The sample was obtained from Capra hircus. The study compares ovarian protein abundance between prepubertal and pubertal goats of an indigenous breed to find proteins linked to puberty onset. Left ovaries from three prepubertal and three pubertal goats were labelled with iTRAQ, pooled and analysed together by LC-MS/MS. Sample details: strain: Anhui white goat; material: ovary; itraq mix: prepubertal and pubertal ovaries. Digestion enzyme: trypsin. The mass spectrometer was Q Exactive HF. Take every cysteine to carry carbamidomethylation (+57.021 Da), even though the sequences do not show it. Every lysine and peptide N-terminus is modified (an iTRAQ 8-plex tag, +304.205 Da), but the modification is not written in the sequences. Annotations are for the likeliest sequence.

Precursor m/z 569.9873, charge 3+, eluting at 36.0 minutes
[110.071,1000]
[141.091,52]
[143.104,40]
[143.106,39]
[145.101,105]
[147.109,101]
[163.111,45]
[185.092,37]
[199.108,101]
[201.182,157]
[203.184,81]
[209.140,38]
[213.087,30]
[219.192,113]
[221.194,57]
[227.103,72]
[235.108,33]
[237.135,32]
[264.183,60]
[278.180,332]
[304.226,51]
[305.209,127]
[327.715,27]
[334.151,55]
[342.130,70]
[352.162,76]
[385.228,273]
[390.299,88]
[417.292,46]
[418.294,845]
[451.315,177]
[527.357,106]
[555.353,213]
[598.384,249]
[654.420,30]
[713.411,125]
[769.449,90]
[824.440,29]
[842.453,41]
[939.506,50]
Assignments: [(451.315, "y(1) +K"), (598.384, "y(2) +F"), (713.411, "y(3) +N[Deamidated]"), (842.453, "y(4) +E"), (939.506, "y(5) +P"), (418.294, "b(1) +L"), (555.353, "b(2) +H"), (278.180, "b(2)^2"), (654.420, "b(3) +V"), (327.715, "b(3)^2"), (769.449, "b(4) +D"), (385.228, "b(4)^2"), (824.440, "y(4)-H2O"), (390.299, "a(1)"), (527.357, "a(2)"), (185.092, "internal-DP-CO"), (199.108, "internal-PE-CO"), (209.140, "internal-HV-CO"), (213.087, "internal-DP"), (227.103, "internal-PE"), (237.135, "internal-HV"), (342.130, "internal-DPE"), (352.162, "internal-HVD"), (110.071, "Imm-H"), (305.209, "cleaved tag")]
Plausible peptides:
1) LHVDPEN[Deamidated]FK, 0.99
PTMs: deamidation on N7; Molecular formula: C64[13C]14H122N18[15N]2O22; Calculated mass: 1706.9453 Da; Share of listed intensity explained: 80%; Bond coverage: 8 of 8; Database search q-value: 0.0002; Measured neutral mass: 1706.940 Da; Order not shown by the fragments: none